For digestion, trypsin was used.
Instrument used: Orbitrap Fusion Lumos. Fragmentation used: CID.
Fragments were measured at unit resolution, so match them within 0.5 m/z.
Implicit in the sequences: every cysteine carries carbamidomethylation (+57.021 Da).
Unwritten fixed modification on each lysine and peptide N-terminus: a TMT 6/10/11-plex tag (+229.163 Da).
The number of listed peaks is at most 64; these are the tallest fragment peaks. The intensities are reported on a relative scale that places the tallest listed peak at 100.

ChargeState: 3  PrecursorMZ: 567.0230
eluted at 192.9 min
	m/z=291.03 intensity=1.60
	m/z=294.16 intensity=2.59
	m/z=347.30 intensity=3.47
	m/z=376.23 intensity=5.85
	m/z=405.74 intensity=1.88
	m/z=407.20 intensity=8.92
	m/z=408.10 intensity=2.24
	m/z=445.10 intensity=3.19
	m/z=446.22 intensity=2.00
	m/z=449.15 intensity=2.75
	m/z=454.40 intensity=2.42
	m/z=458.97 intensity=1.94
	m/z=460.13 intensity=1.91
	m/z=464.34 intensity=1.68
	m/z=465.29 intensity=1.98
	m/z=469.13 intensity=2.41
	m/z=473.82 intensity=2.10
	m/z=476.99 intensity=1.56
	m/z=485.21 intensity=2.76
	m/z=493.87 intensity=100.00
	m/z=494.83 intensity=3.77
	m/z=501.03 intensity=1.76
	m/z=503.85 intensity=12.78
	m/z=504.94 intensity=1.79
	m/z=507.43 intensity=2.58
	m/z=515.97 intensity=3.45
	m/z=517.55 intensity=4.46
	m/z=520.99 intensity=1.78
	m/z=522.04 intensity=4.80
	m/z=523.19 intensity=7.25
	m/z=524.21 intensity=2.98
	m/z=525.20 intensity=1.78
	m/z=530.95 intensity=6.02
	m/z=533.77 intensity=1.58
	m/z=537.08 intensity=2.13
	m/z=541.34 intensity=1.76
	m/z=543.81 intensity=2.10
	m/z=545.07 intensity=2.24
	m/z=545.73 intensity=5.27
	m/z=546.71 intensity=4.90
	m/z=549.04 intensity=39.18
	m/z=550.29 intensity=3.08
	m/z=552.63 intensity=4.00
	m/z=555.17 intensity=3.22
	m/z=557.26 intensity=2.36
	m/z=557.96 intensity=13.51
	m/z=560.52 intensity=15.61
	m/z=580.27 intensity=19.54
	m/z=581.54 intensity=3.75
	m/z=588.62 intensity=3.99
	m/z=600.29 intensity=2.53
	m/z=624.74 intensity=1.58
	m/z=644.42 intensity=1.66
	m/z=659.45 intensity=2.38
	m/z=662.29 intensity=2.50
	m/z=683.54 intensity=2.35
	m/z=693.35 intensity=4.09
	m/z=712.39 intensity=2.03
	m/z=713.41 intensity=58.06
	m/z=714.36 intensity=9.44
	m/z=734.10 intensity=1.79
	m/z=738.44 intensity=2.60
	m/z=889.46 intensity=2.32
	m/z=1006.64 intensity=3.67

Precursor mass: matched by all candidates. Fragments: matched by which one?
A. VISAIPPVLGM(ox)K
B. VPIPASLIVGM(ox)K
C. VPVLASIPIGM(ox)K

Best fit: A
How many b and y ions does each candidate match? 13 for A, 4 for B and 9 for C.

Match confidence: 99%
Identified fragments:
376.23  y(1)
493.87  y(7)++
503.85  b(8)++
523.19  y(2)
524.21  y(2) iso1
560.52  b(9)++
580.27  y(3)
600.29  b(4)
693.35  y(4)
713.41  b(5)
714.36  b(5) iso1
889.46  y(6)
1006.64  b(8)